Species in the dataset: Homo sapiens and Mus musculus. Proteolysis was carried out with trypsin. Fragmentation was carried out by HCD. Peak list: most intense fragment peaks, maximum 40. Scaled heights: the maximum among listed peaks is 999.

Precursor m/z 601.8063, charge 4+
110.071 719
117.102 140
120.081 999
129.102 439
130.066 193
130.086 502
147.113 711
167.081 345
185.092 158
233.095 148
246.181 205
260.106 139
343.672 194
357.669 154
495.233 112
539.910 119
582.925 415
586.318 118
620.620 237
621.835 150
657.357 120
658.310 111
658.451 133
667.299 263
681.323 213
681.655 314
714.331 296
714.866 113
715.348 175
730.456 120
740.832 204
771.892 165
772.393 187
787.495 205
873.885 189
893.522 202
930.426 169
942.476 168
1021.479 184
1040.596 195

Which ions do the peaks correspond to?
immonium F = 120.081, immonium H = 110.071, y1 = 147.113, y1-NH3 = 130.086, y1-H2O = 129.102, b14 3+ = 582.925, b6 = 714.331, b11 2+ = 667.299, b15 3+ = 620.620, y7 = 787.495, y2 = 246.181, b12 2+ = 740.832, b14 2+ = 873.885, b17-H2O 2+ = 1021.479, b15 2+ = 930.426, b6 2+ = 357.669, y6 = 658.451, b13 3+ = 539.910, b8 2+ = 495.233, b16 3+ = 658.310

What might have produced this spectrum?
FTDRGHFQNTEFHELISVVK
Assignment confidence: 0.99

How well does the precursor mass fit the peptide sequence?
A theoretical m/z of 601.8066 puts the error at -0.4 ppm.